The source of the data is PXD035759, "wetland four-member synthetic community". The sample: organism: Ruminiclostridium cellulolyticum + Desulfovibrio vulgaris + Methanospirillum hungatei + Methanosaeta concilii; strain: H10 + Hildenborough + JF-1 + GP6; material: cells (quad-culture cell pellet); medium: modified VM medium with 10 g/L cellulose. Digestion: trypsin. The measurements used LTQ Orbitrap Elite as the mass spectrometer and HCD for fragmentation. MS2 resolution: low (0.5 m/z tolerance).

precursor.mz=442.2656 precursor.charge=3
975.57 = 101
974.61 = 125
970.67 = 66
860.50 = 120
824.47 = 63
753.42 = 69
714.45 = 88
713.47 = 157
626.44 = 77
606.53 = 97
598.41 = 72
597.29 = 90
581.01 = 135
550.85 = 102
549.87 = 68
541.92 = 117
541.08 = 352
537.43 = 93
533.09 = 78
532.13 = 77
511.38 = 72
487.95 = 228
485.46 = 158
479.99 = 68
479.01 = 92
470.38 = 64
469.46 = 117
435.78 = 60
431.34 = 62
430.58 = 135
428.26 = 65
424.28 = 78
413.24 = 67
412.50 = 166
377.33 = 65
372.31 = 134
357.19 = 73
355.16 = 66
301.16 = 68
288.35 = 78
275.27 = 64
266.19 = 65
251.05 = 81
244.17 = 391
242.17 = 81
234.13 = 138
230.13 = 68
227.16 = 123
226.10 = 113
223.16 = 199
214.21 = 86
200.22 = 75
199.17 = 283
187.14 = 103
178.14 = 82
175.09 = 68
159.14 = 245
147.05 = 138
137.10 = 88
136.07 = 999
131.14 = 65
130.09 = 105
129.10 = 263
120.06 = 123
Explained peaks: 129.10: y1-H2O, 147.05: y1, 199.17: a2, 226.10: y2-H2O, 227.16: b2, 244.17: y2, 372.31: y3, 485.46: y4, 541.08: b9^2+ or y9-H2O^2+, 549.87: y9^2+, 581.01: b10-H2O^2+, 606.53: y10^2+, 824.47: y7-NH3, 970.67: y8
Hits:
1. ILQEENIIKPK	99%
Formula: C60H105N15O18 | Calculated mass: 1323.7762 Da | Explained intensity: 29% | Backbone bonds with an ion: 7 of 10 | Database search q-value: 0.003 | Protein: Transcriptional regulator, MerR family (Ccel_0592, B8I749) | Location: 72-82 | Species: Ruminiclostridium cellulolyticum | Stretches of unproven order: E4-I7